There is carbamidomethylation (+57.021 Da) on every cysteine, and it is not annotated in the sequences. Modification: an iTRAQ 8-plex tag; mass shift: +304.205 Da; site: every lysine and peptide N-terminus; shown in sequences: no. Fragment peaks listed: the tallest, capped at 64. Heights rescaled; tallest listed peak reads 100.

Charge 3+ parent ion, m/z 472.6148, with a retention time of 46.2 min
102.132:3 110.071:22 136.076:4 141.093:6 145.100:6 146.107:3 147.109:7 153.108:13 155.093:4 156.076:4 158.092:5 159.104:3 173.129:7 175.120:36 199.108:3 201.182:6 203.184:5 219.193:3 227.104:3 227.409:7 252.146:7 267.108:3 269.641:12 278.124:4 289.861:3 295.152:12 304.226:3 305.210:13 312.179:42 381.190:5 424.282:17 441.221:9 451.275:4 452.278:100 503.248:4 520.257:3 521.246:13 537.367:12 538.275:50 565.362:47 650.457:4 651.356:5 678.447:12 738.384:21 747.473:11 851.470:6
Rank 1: FLLSLPEHR [very strong]
Chemical formula: C59[13C]7H106N17[15N]O16
Theoretical neutral mass: 1414.8239 Da
Precursor error: -1.0 ppm
Intensity explained: 81%
Protein match: 26S proteasome non-ATPase regulatory subunit 6 (PSMD6, A0A8C2XSX9)
Location: 119-127
Stretches of unproven order: none
Fragment annotation: 175.120 -> y1, 312.179 -> y2, 441.221 -> y3, 538.275 -> y4, 269.641 -> y4(2+), 651.356 -> y5, 738.384 -> y6, 851.470 -> y7, 452.278 -> b1, 565.362 -> b2, 678.447 -> b3, 158.092 -> y1-17, 295.152 -> y2-17, 520.257 -> y4-18, 521.246 -> y4-17, 747.473 -> b4-18, 424.282 -> a1, 537.367 -> a2, 650.457 -> a3, 199.108 -> int. PE-28, 227.104 -> int. PE, 267.108 -> int. EH, 110.071 -> immonium H, 305.210 -> intact tag

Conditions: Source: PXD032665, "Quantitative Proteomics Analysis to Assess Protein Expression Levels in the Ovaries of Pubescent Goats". The sample comes from Capra hircus. Protein digestion was performed with trypsin. Measurements were performed with Q Exactive HF as the instrument.